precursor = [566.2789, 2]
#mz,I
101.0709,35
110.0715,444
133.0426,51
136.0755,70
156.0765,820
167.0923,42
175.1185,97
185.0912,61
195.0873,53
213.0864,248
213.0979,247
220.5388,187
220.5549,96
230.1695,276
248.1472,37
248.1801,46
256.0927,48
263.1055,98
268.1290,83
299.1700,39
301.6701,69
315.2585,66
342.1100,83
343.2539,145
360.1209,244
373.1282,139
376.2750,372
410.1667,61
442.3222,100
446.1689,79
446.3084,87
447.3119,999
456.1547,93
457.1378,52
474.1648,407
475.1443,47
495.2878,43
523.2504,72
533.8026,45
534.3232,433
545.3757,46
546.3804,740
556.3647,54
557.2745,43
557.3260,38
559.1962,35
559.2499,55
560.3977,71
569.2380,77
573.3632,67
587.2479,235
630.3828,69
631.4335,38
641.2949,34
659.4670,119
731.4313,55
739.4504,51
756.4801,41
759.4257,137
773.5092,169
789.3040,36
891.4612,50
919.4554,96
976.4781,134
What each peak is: {"immonium H": 110.0715, "immonium C(cam)": 133.0426, "y1": 156.0765, "y2-18": 195.0873, "y2": 213.0979, "cleaved tag": 230.1695, "a1": 315.2585, "b1": 343.2539, "y3": 373.1282, "b2": 442.3222, "precursor-18(2+)": 557.2745, "y5": 559.1962, "b3": 573.3632, "b4": 630.3828, "a5": 731.4313, "b5": 759.4257, "y7": 789.3040, "a6": 891.4612, "b6": 919.4554, "b7": 976.4781}
Assignment: [TMT6plex]-IVMGEC[Carbamidomethyl]GH
Estimated confidence: 99%
PTMs: a TMT 6/10/11-plex tag on the N-terminus and carbamidomethylation on C6
Matched intensity: 33%
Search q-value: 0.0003
Source protein: (Fe-S)-binding protein (DQK91_09065, A0A6P1ZGE9)
Taxon: Oceanidesulfovibrio marinus
Precursor neutral mass: 1130.543 Da
Peptide ends: one end was not made by the enzyme

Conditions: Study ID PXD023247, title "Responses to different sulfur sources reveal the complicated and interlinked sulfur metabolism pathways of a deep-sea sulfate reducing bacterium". Taxon: Oceanidesulfovibrio marinus. The sample: run type: fraction series; strain: CS1; material: cells. Peptides were generated by digestion with trypsin. Acquisition details: instrument Q Exactive Plus, fragmentation HCD.